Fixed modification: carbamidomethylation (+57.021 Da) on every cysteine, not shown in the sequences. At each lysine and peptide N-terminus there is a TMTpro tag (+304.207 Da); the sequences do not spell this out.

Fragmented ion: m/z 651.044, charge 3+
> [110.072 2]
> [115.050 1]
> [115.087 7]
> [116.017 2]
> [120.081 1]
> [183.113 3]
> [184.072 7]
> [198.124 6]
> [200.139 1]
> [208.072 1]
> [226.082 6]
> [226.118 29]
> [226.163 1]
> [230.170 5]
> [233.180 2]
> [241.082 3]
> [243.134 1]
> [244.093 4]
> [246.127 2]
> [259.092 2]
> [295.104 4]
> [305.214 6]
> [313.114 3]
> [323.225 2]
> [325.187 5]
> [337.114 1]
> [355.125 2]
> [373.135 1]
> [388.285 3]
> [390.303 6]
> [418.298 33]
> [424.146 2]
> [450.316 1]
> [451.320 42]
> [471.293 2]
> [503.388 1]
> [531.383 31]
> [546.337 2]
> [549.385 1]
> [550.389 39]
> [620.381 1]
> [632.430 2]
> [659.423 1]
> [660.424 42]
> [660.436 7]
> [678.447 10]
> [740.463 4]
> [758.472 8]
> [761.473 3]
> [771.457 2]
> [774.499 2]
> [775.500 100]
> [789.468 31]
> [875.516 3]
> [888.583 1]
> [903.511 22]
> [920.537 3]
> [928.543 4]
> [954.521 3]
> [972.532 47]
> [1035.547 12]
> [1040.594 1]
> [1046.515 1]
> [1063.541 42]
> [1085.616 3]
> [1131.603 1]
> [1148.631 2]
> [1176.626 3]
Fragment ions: 451.32 (y1+ +K); 226.16 (y1++); 550.39 (y2+ +V); 678.45 (y3+ +Q); 775.50 (y4+ +P); 888.58 (y5+ +I); 418.30 (b1+ +I); 531.38 (b2+ +L); 660.42 (b3+ +E); 789.47 (b4+ +E); 903.51 (b5+ +N); 1063.54 (b6+ +C); 1176.63 (b7+ +I); 660.44 (y3-H2O+); 758.47 (y4-NH3+); 771.46 (b4-H2O+); 1046.52 (b6-NH3+); 390.30 (a1+); 503.39 (a2+); 632.43 (a3+); 761.47 (a4+); 875.52 (a5+); 1035.55 (a6+); 1148.63 (a7+); 198.12 (internal-PQ-CO); 226.08 (internal-EN-H2O); 226.12 (internal-PQ); 241.08 (internal-EE-H2O); 243.13 (internal-LE); 244.09 (internal-EN); 259.09 (internal-EE); 325.19 (internal-PQV); 355.13 (internal-EEN-H2O); 373.14 (internal-EEN); 305.21 (cleaved tag)
Putative peptide: ILEENCIPQVK
Probability: 0.99
Formula: C74[13C]14H149N17[15N]4O25S | Calculated mass: 1950.1105 Da | Matched intensity: 80% | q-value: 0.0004 | Protein: Pyruvate dehydrogenase E1 component subunit beta (PDHB, A0A9F2MZQ7) | Residues: 343-353 | Organism: Python bivittatus | Residues whose order the peaks leave open: none

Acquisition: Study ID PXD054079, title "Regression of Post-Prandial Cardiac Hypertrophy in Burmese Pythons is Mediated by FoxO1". The sample material stems from Python bivittatus. The protease used was trypsin. The instrument in this experiment was Q Exactive HF-X. Charge deconvolution was applied to those fragments whose charge was readable.